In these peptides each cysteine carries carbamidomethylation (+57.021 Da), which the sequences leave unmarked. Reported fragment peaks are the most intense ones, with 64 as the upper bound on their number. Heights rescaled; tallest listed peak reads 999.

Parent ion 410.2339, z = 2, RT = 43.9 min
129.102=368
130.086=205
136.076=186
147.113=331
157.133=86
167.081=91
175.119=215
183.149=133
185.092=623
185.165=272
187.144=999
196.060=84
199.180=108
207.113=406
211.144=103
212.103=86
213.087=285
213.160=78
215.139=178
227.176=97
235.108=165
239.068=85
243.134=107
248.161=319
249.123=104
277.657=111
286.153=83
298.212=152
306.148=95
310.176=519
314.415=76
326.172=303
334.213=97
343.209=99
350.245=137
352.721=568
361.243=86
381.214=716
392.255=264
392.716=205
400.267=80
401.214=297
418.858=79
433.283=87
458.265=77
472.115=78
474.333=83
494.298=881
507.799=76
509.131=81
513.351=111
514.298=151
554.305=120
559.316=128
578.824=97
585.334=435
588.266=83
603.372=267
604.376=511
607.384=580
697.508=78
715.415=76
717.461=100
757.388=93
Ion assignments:
147.113	y1
310.176	y2
381.214	y3
494.298	y4
607.384	y5
352.721	y6 2+
213.087	b2
326.172	b3
129.102	y1-H2O
130.086	y1-NH3
185.092	a2
298.212	LIA internal
136.076	immonium Y
Top candidate: DPLIAYK (confidence 0.99)
Modified residues: none
Molecular formula: C39H62N8O11
Monoisotopic mass: 818.4538 Da
Precursor error: -0.7 ppm
From protein: Protein translocase subunit SecA (secA, Q3ZZG5)
Protein's organism: Dehalococcoides mccartyi
Neutral mass: 818.453 Da
Residues the ladder does not order: none

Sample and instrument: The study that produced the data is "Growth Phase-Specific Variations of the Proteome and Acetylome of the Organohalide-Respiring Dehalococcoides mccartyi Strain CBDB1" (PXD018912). Sample origin: Dehalococcoides mccartyi CBDB1. Sample conditions: strain: CBDB1; material: cells; medium: carbonate-buffered synthetic medium with acetate, hydrogen and 1,2,3-trichlorobenzene. For digestion, trypsin was used.